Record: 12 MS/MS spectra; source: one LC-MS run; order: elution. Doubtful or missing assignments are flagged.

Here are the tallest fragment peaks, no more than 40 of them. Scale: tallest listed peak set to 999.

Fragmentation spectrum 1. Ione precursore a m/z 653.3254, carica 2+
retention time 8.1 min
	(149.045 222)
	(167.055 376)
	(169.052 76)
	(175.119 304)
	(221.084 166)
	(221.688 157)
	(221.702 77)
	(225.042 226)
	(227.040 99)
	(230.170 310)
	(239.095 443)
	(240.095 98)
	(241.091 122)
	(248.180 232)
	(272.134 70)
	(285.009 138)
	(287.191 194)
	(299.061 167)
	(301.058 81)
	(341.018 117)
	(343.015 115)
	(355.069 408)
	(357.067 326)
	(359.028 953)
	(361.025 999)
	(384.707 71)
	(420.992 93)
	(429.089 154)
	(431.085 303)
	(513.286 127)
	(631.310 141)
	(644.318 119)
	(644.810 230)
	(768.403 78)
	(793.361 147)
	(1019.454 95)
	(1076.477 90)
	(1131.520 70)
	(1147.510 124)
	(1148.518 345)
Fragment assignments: tag ion (230.170) | y1 (175.119) | parent-NH3^2 (644.810) | b1 (287.191) | y7 (793.361) | b3 (513.286) | parent-H2O^2 (644.318) | y9 (1019.454) | b6-H2O (768.403) | b9 (1131.520) | y2-NH3 (272.134)
Proposed peptides:
- (+229.16)-GPEATTC(+57.02)ANR, probability 0.45

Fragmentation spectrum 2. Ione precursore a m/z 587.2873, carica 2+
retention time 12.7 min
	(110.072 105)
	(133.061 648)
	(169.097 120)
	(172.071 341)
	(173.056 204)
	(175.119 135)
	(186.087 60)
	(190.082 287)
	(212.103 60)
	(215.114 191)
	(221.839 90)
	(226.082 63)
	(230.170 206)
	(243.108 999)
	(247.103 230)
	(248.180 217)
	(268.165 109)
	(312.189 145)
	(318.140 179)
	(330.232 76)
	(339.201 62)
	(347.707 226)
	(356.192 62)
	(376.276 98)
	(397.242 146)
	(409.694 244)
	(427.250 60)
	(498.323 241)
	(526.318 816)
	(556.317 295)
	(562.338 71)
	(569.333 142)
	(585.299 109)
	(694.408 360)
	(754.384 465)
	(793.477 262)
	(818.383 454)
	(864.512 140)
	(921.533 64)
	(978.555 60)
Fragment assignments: b3 (243.108) | y8-CH4SO (754.384) | y8 (818.383) | b2 (172.071) | y8^2 (409.694) | a3 (215.114) | y1 (175.119) | int. LPG (268.165) | b3-NH3 (226.082) | int. GALP (339.201) | b4 (356.192) | int. PGG (212.103)
Proposed peptides:
- NGALPGGDVM(+15.99)AR, probability 0.40
- NGALP(+15.99)GGDVMAR, probability 0.05
The site of the modification is ambiguous.

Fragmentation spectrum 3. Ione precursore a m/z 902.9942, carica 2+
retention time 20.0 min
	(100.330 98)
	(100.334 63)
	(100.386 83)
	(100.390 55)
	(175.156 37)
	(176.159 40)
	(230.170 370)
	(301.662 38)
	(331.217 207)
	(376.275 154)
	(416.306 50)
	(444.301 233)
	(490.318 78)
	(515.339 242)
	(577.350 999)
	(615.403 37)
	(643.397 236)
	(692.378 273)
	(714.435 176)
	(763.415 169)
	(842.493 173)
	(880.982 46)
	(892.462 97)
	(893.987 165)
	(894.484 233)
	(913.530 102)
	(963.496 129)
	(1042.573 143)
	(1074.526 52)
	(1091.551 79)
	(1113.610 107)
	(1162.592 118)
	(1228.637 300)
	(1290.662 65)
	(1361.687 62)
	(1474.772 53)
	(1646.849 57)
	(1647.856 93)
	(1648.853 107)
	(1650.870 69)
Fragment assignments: y3 (577.350) | tag ion (230.170) | b10 (1228.637) | y4 (692.378) | b3 (515.339) | b4 (643.397) | parent-NH3^2 (894.484) | b2 (444.301) | b1 (331.217) | b5 (714.435) | b6 (842.493) | y5 (763.415) | parent-H2O^2 (893.987) | y1 (376.275) | b8 (1042.573) | y7 (963.496) | y9 (1162.592) | b9 (1113.610) | b7 (913.530) | y6 (892.462) | y8 (1091.551) | y2 (490.318) | y11 (1361.687) | y12 (1474.772) | y8-NH3 (1074.526) | a2 (416.306) | a4 (615.403)
Proposed peptides:
- (+229.16)-TLAQAQAEAN(+0.98)SNK(+229.16), probability 0.99
Elemental formula: C70[13C]8H131N19[15N]2O27; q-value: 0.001

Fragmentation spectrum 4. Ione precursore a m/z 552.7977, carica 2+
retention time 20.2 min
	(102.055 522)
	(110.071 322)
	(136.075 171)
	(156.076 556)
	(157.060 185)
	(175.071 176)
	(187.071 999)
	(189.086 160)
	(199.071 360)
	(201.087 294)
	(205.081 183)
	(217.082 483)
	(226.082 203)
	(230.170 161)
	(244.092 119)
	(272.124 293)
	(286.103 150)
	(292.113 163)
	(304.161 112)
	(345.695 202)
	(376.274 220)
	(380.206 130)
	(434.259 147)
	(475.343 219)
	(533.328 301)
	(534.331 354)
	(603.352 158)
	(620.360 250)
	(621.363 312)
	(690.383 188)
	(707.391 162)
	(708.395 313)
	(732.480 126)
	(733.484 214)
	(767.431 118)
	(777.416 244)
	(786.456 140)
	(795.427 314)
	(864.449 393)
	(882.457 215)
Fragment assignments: none made
Proposed peptides: no reliable match

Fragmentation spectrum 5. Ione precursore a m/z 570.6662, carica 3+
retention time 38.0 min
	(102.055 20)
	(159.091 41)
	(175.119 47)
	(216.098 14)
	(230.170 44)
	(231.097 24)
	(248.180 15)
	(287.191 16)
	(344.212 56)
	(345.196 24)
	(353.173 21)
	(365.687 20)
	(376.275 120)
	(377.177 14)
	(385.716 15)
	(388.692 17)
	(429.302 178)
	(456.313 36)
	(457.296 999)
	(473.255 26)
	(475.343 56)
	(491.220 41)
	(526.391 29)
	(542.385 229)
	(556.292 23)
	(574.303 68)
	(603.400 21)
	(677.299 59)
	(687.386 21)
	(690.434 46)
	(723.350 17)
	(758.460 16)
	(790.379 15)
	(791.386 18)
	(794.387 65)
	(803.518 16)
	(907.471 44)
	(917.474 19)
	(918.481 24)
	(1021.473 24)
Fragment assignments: y1 (376.275) | b5 (794.387) | b1 (344.212) | y2 (475.343) | y4 (690.434) | b6 (907.471) | tag ion (230.170) | y3 (603.400) | b4 (723.350) | y5 (803.518)
Proposed peptides:
- (+229.16)-NYN(+0.98)TAIISQVK(+229.16), probability 0.65
- (+229.16)-N(+0.98)YNTAIISQVK(+229.16), probability 0.30
The site of the modification is ambiguous.

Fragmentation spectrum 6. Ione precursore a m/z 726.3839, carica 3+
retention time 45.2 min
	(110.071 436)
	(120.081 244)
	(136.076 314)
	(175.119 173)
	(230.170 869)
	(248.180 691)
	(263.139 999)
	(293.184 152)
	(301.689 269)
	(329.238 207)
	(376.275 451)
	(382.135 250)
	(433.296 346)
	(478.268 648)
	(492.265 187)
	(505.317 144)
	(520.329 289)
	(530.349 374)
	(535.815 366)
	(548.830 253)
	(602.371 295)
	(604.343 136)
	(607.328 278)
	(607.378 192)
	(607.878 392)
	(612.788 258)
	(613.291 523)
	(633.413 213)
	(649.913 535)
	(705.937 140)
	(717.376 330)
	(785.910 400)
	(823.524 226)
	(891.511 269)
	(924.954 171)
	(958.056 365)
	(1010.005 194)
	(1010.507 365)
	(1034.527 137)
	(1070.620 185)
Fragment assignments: tag ion (230.170) | y1 (376.275) | y13^2 (785.910) | y2 (433.296) | immonium Y (136.076) | y3 (520.329) | b3 (607.328) | y4 (633.413) | b1 (329.238) | y15^2 (924.954) | y10-H2O^2 (604.343)
Proposed peptides:
- (+229.16)-VYDSEEEASVAILSGK(+229.16) with a sodium ion in place of a proton (+21.982 Da); the site is not settled, probability 0.40

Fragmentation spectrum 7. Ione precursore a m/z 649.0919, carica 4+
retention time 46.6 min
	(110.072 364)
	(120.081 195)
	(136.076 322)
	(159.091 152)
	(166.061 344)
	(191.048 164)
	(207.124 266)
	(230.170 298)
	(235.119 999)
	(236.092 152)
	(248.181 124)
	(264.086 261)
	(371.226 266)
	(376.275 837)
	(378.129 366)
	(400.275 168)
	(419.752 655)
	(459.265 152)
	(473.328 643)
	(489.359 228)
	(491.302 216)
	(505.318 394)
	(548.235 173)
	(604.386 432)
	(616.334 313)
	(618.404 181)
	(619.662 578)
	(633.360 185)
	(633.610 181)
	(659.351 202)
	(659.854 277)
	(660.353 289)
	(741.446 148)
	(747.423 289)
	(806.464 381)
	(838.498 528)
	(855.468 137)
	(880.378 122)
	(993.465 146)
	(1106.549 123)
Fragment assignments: y1 (376.275) | immonium Y (136.076) | tag ion (230.170) | b5 (747.423) | y10^2 iso2 (660.353) | y10^2 iso1 (659.854) | y2 (491.302) | y10^2 (659.351) | b2 (400.275)
Proposed peptides:
- (+229.16)-AVPSYVEVDSIADLNDNADK(+229.16), probability 0.75

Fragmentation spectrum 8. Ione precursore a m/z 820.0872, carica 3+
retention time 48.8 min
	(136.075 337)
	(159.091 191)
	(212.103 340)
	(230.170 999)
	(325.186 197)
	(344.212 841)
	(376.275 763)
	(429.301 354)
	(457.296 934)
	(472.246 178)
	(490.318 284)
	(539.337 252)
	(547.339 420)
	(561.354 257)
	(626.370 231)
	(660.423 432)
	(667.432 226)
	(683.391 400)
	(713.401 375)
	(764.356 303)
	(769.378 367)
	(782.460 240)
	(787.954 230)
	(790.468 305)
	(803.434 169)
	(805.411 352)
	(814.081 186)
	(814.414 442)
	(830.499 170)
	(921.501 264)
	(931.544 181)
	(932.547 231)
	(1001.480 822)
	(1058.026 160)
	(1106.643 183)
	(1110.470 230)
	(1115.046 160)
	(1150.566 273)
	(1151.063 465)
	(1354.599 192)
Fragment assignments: tag ion (230.170) | b2 (457.296) | b1 (344.212) | y15^2 (1001.480) | y1 (376.275) | parent-NH3^3 (814.414) | y4 (660.423) | y3 (547.339) | a2 (429.301) | immonium Y (136.075) | y11^2 (764.356) | y2 (490.318) | y6 (921.501) | b4 (667.432) | immonium W (159.091) | parent-H2O^3 (814.081) | b6 (931.544) | b5 (830.499) | y16^2 (1058.026)
Proposed peptides:
- (+229.16)-NLPIYTPGWEDC(+57.02)TLGNK(+229.16) + a sodium ion in place of a proton (+21.982 Da) (site open), probability 0.90

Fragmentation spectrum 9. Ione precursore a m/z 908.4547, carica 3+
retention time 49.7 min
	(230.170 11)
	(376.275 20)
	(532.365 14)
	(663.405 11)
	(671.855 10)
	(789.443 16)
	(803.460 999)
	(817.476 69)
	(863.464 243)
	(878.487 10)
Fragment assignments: y1 (376.275) | y3 (532.365) | y4 (663.405) | tag ion (230.170)
Proposed peptides:
- (+229.16)-YYFSSEAADTP(+15.99)GTYNFMGVK(+229.16) picked at isotope +1, probability 0.35
- (+229.16)-YYFSSEAADTPGTYNFM(+15.99)GVK(+229.16) picked at isotope +1, probability 0.05
The site of the modification is ambiguous.

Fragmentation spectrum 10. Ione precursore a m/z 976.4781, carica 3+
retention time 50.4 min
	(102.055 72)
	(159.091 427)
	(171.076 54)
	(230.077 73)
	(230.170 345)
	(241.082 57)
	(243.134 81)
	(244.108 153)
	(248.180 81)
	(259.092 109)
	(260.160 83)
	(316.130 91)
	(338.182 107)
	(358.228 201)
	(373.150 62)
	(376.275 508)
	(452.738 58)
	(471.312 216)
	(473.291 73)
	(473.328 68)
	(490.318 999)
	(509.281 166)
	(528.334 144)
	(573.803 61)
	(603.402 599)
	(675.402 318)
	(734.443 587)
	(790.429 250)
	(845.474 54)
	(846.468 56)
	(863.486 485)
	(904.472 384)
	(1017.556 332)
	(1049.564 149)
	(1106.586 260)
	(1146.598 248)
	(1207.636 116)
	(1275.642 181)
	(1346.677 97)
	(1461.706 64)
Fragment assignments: y2 (490.318) | y3 (603.402) | y4 (734.443) | y1 (376.275) | y5 (863.486) | immonium W (159.091) | b6 (904.472) | tag ion (230.170) | b7 (1017.556) | b4 (675.402) | y7 (1106.586) | b5 (790.429) | b8 (1146.598) | b2 (471.312) | b1 (358.228) | b9 (1275.642) | int. GW (244.108) | y6 (1049.564) | b3 (528.334) | y8 (1207.636) | int. EE (259.092) | b10 (1346.677) | int. WE (316.130) | int. IE (243.134) | int. N(+0.98)N (230.077) | y2-NH3 (473.291) | immonium E (102.055) | b11 (1461.706) | int. GWE (373.150) | int. EE-H2O (241.082) | y5-H2O (845.474)
Proposed peptides:
- (+229.16)-QLGFN(+0.98)NIEEADDGSTGWEMLNK(+229.16), probability 0.95
Elemental formula: C121[13C]8H197N29[15N]2O44S; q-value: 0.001

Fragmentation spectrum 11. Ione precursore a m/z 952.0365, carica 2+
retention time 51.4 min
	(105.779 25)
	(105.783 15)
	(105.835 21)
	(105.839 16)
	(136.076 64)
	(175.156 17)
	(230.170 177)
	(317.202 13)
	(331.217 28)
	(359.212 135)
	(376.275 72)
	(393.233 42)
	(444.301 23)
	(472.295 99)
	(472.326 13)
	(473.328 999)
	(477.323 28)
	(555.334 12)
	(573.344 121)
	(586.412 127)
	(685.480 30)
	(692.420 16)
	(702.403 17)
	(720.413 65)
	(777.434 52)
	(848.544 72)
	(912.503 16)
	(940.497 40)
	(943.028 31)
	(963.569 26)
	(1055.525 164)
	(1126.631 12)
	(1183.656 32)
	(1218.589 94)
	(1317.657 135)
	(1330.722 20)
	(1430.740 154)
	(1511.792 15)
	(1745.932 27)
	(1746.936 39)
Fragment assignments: y2 (473.328) | tag ion (230.170) | b7 (1055.525) | b10 (1430.740) | b1 (359.212) | b9 (1317.657) | y3 (586.412) | b3 (573.344) | b2 (472.295) | b8 (1218.589) | y1 (376.275) | y5 (848.544) | b4 (720.413) | immonium Y (136.076) | b5 (777.434) | b6 (940.497) | y8 (1183.656) | parent-H2O^2 (943.028) | y4 (685.480) | a1 (331.217) | y6 (963.569) | a2 (444.301) | y9 (1330.722) | b4-H2O (702.403) | a4 (692.420) | a6 (912.503) | y7 (1126.631) | b3-H2O (555.334)
Proposed peptides:
- (+229.16)-ELTFGYDYVIPK(+229.16), probability 0.99
Elemental formula: C86[13C]8H141N15[15N]2O24; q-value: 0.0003

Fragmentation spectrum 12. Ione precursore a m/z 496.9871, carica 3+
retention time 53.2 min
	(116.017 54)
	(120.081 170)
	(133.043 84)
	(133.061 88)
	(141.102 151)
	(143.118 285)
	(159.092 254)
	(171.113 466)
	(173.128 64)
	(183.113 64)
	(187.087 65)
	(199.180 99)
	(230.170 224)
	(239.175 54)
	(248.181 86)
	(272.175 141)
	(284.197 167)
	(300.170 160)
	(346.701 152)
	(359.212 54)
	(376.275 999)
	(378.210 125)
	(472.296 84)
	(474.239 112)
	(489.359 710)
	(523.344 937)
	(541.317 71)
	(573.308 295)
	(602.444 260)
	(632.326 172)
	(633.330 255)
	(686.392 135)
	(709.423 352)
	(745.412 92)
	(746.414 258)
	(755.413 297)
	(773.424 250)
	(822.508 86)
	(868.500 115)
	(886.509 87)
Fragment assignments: y1 (376.275) | y2 (489.359) | b5-H2O (755.413) | b3 (573.308) | y3 (602.444) | b5 (773.424) | tag ion (230.170) | b4 (686.392) | b6-H2O (868.500) | b2 (474.239) | b6 (886.509)
Proposed peptides:
- (+229.16)-DEVISIILK(+229.16) picked at isotope +1, probability 0.98
Elemental formula: C63[13C]8H124N12[15N]2O19; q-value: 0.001

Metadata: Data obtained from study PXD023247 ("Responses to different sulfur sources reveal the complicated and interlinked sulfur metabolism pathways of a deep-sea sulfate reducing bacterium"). The specimen is from Oceanidesulfovibrio marinus. Experimental condition: run type: fraction series; strain: CS1; material: cells. The sample was digested using trypsin. The measurements used Q Exactive Plus as the mass spectrometer and HCD for fragmentation.